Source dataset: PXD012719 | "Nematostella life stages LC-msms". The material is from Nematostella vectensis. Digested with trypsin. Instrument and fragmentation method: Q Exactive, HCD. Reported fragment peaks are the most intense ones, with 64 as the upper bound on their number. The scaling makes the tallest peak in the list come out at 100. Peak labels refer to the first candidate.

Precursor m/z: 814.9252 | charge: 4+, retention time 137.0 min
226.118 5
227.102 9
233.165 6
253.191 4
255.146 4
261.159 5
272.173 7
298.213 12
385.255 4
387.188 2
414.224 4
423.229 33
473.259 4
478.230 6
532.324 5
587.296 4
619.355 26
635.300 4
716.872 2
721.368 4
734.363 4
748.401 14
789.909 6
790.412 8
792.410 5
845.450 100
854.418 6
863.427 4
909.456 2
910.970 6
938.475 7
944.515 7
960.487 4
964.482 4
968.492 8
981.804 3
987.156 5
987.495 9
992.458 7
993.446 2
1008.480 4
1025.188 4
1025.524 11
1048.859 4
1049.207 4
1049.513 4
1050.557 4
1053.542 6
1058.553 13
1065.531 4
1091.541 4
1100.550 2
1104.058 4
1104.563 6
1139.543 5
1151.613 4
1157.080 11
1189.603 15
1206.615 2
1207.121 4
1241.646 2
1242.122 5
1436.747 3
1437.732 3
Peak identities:
272.173: y2
385.255: y3
619.355: y5
748.401: y6
845.450: y7
423.229: y7++
944.515: y8
1058.553: y9
1189.603: y10
789.909: y13++
854.418: y14++
910.970: y15++
968.492: y16++
1053.542: y18++
1104.058: y19++
1241.646: y21++
987.156: y25+++
298.213: b3
532.324: b5
1050.557: b9
1151.613: b10
1436.747: b13
1157.080: b20++
1206.615: b21++
255.146: y2-NH3
414.224: y7-H2O++
1025.524: b18-H2O++
1091.541: b19-NH3++
227.102: int(PE)
233.165: int(IF-CO)
261.159: int(IF)
387.188: int(TGLD)
478.230: int(FSDK)
790.412: y13++ isotope
987.495: y25+++ isotope
1104.563: y19++ isotope
1207.121: b21++ isotope
Possible sequences:
- LAIFSDKFQTGLDLEFNKMNVPESFLPR (confidence 99%)
Molecular formula: C150H230N36O43S; Precursor mass error: +2.4 ppm; Bond coverage: 17 of 27; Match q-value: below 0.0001; Species: Nematostella vectensis; Measured neutral mass: 3255.672 Da